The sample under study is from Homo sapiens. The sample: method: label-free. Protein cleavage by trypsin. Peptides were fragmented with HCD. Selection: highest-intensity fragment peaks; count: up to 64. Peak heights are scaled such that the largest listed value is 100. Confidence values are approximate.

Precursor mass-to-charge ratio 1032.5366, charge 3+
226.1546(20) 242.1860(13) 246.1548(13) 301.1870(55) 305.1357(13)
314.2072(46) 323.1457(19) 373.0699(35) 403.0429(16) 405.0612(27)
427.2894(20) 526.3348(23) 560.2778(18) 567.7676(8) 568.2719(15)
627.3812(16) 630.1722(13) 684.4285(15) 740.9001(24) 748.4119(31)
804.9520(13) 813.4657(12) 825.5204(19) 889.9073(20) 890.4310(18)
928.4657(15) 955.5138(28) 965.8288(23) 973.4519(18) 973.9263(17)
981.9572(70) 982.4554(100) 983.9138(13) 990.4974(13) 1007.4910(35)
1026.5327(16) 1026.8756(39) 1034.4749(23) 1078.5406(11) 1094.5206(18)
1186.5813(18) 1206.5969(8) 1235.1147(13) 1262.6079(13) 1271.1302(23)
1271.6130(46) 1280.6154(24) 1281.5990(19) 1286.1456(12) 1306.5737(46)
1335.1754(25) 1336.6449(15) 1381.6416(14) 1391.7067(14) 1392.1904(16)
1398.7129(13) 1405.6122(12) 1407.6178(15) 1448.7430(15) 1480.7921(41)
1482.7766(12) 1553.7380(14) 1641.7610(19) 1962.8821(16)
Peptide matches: {"TVIIKEEEEDTAEKPGKEEDVVTPKPGK": "90%"}
Calculated mass: 3094.5922 Da | Error: -1.4 ppm | Share of listed intensity explained: 35% | Bond coverage: 13 of 27 | Protein: Mediator of DNA damage checkpoint protein 1 (MDC1, Q14676) | Residues: 1836-1863 | Observed mass: 3094.588 Da
Labelled peaks:
y3 301.1870
y5 526.3348
y6 627.3812
y8 825.5204
y14 1480.7921
y14^2 740.9001
y15^2 804.9520
y18^2 955.5138
y22^2 1206.5969
y24^2 1335.1754
y25^2 1391.7067
y26^3 965.8288
b3 314.2072
b4 427.2894
b6 684.4285
b7 813.4657
b10 1186.5813
b19^2 1078.5406
b22^2 1235.1147
y23-17^2 1262.6079
prec-18^3 1026.5327
prec-17^3 1026.8756